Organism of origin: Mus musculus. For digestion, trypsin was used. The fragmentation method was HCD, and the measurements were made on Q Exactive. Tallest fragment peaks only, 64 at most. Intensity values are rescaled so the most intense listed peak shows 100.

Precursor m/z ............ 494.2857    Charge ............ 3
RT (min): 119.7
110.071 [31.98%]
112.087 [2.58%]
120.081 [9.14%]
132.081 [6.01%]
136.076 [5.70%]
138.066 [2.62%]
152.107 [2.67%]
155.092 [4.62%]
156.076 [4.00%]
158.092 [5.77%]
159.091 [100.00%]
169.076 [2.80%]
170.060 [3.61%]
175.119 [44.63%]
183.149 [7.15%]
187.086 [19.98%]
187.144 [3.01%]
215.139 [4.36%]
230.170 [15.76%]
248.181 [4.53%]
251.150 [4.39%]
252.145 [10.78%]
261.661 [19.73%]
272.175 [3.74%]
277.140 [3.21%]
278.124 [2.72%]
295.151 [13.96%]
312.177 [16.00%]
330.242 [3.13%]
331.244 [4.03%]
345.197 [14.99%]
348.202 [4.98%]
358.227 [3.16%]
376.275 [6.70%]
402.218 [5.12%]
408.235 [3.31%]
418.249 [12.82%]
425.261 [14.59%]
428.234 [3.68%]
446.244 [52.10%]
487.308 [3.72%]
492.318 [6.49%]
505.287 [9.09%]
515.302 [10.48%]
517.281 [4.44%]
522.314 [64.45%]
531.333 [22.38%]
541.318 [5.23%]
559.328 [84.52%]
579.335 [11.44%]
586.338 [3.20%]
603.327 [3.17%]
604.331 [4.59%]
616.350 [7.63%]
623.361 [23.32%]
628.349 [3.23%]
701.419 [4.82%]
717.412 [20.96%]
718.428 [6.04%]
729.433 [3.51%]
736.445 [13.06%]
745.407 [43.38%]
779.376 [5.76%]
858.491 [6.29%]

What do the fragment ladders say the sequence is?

The uncharged mass of the precursor at m/z 494.2857 (3+) is 1479.835 Da.

y series, C-terminal end first, starting from the mass of water plus a proton (19.018):
y1 175.119: +156.101 = R
y2 312.177: +137.058 = H
y3 425.261: +113.084 = L/I
y4 522.314: +97.053 = P
y5 623.361: +101.047 = T
y6 736.445: +113.084 = L/I
Last y ion to whole peptide (MH+): 744.40 = a gap, left open

b ladder, read from the N-terminal end, beginning with a proton (1.007):
b1 345.197: +344.190 = D with the terminal +229.16
b2 446.244: +101.047 = T
b3 559.328: +113.084 = L/I
b4 745.407: +186.079 = W
b5 858.491: +113.084 = L/I

The peptide assignment is [TMT6plex]-DTLWLTPLHR, for which the calculated mass is 1479.840 Da. The ladders do not distinguish L from I.

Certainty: 0.99
Fragment assignments: 110.071 immonium H | 112.087 immonium R-NH3 | 158.092 y1-NH3 | 159.091 immonium W | 175.119 y1 | 187.144 int. TL-CO | 215.139 int. TL | 230.170 whole tag | 251.150 int. LH | 261.661 y4 2+ | 295.151 y2-NH3 | 312.177 y2 | 345.197 b1 | 348.202 int. PLH | 408.235 y3-NH3 | 418.249 a2 | 425.261 y3 | 428.234 b2-H2O | 446.244 b2 | 505.287 y4-NH3 | 522.314 y4 | 531.333 a3 | 541.318 b3-H2O | 559.328 b3 | 623.361 y5 | 717.412 a4 | 718.428 y6-H2O | 736.445 y6 | 745.407 b4 | 858.491 b5